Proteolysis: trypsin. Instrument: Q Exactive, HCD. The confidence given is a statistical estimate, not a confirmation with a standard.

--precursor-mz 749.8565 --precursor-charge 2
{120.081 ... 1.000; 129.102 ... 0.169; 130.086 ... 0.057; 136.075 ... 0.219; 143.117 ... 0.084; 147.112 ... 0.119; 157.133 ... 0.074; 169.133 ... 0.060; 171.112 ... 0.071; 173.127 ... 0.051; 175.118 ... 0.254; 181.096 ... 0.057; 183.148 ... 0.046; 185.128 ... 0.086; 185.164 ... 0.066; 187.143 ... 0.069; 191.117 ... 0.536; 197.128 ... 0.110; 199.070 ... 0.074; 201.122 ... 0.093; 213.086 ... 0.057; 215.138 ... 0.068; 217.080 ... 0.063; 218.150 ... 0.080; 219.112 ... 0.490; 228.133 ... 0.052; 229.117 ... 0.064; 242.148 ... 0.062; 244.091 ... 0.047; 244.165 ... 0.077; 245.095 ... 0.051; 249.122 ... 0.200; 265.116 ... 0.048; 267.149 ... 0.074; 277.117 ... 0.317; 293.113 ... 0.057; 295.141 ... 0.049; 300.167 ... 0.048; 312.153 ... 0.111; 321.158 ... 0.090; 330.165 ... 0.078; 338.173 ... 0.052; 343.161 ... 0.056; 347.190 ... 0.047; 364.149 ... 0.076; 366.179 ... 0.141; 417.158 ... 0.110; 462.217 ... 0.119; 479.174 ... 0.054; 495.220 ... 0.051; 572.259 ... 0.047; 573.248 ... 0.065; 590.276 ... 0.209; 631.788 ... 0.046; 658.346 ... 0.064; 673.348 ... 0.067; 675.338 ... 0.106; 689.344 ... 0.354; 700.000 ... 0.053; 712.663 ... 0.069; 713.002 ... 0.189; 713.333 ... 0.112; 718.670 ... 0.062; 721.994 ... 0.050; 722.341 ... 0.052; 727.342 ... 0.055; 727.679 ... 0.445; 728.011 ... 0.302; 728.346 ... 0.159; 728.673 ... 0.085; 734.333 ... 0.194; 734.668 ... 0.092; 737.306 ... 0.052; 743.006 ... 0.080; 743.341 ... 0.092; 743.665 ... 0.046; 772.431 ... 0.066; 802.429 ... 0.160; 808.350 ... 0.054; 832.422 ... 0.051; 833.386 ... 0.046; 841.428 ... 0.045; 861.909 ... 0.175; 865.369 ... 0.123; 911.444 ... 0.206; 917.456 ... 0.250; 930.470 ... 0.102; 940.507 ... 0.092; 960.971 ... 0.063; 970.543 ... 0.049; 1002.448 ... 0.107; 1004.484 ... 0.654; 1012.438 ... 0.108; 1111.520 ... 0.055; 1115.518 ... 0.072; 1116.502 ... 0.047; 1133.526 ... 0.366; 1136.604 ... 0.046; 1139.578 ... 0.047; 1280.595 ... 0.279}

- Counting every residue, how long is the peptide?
  13 amino acid residues.

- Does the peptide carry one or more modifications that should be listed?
  No modifications to list.

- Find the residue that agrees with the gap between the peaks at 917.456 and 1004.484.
  The residue mass of serine (S) is 87.032, which matches the gap of 87.028.

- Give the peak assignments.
  147.112 (y1 +K) | 218.150 (y2 +A) | 347.190 (y3 +E) | 462.217 (y4 +D) | 590.276 (y5 +Q) | 689.344 (y6 +V) | 802.429 (y7 +I) | 917.456 (y8 +D) | 1004.484 (y9 +S) | 1133.526 (y10 +E) | 1280.595 (y11 +F) | 219.112 (b2 +AF) | 366.179 (b3 +F) | 495.220 (b4 +E) | 129.102 (y1-H2O) | 130.086 (y1-NH3) | 201.122 (y2-NH3) | 330.165 (y3-NH3) | 572.259 (y5-H2O) | 573.248 (y5-NH3) | 1115.518 (y10-H2O) | 1116.502 (y10-NH3) | 191.117 (a2) | 199.070 (int ES-H2O) | 217.080 (int ES) | 228.133 (int VQ) | 229.117 (int DI) | 244.091 (int QD) | 249.122 (int FE-CO) | 267.149 (int FF-CO) | 277.117 (int FE) | 295.141 (int FF) | 343.161 (int VQD) | 364.149 (int FES) | 479.174 (int FESD) | 120.081 (F immonium)

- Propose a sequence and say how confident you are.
  AFFESDIVQDEAK (near certain, 99%)

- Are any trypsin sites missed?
  No missed sites.

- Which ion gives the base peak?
  Ion F immonium is the peak at m/z 120.081: the immonium ion of phenylalanine.

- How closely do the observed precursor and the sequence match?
  Error in ppm: -0.2 (calculated m/z 749.8566).